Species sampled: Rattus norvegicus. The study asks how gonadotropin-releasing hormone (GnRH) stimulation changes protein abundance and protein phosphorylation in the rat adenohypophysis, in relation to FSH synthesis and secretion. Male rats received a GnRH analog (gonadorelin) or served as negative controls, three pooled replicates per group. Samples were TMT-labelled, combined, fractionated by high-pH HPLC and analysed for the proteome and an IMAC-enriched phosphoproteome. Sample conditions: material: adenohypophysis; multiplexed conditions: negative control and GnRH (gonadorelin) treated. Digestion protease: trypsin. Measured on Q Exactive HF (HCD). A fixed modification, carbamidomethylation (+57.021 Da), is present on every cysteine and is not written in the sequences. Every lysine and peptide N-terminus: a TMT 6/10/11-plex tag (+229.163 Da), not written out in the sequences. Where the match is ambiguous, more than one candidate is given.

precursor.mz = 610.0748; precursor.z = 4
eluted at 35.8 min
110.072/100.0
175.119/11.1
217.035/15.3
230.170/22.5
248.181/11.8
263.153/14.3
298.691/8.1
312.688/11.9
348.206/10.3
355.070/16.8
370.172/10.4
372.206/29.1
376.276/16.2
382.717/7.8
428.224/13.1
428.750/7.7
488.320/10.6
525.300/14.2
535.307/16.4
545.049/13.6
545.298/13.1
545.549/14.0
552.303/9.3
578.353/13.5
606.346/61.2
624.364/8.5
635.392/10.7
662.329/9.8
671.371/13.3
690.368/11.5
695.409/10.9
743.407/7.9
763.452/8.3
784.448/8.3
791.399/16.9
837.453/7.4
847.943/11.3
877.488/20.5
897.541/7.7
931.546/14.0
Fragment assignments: 370.172 (y3); 791.399 (y11(2+)); 847.943 (y12(2+)); 535.307 (b3); 606.346 (b4); 743.407 (b5); 372.206 (b5(2+)); 428.750 (b6(2+)); 578.353 (a4); 110.072 (H immonium); 230.170 (cleaved tag)
Best match: GTFAHLSELHCDKLHVD
Match confidence: high, 85%
PTMs: only the fixed ones
Elemental formula: C102[13C]8H171N27[15N]2O31S
Calculated mass: 2436.2626 Da
Mass error: +3.1 ppm
Explained intensity: 46%
Cleavage: one end was not made by the enzyme